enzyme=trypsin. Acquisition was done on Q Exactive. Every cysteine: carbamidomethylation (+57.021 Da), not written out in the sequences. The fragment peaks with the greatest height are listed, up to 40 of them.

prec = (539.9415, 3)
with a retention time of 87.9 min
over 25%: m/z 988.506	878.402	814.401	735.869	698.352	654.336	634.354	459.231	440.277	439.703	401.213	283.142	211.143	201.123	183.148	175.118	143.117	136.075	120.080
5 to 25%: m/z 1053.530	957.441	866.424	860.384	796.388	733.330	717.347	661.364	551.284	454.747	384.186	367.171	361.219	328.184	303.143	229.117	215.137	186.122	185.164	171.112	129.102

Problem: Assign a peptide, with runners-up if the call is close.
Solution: {"FYYRPTEFLPER": "99%"}

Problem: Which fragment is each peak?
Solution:
175.118	y1 +R
401.213	y3 +PE
661.364	y5 +FL
988.506	y8 +PTE
654.336	y10++ +YR
735.869	y11++ +Y
957.441	b7
384.186	y3-NH3
283.142	a2
120.080	immonium F
136.075	immonium Y